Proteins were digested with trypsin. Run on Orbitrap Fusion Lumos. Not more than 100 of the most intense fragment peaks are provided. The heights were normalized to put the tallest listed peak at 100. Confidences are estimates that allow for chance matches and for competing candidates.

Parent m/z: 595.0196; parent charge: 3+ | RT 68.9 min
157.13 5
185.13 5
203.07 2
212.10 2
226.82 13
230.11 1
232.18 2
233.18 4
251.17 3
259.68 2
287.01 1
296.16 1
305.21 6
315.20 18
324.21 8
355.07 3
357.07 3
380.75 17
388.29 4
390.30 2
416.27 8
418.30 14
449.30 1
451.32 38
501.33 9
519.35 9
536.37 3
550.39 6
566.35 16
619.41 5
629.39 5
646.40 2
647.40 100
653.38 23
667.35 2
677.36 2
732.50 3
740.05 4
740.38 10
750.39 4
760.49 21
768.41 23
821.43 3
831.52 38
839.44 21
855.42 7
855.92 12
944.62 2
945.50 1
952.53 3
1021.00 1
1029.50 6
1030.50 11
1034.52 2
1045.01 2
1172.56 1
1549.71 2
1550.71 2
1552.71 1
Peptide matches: {"[TMTpro]-LTQIAIADSDK[TMTpro]": 0.99}
Theoretical neutral mass: 1782.0384 Da | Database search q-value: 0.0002 | Measured neutral mass: 1782.037 Da | Order not fixed by the main ion series: none
Marked peaks:
m/z 157.13: int(IA-CO)
m/z 185.13: int(IA)
m/z 203.07: int(DS)
m/z 212.10: int(TQ-H2O)
m/z 230.11: int(TQ)
m/z 305.21: intact tag
m/z 390.30: a1
m/z 418.30: b1
m/z 451.32: y1
m/z 501.33: b2-H2O
m/z 519.35: b2
m/z 566.35: y2
m/z 619.41: a3
m/z 629.39: b3-H2O
m/z 647.40: b3
m/z 653.38: y3
m/z 732.50: a4
m/z 750.39: y4-H2O
m/z 760.49: b4
m/z 768.41: y4
m/z 821.43: y5-H2O
m/z 831.52: b5
m/z 839.44: y5
m/z 944.62: b6
m/z 952.53: y6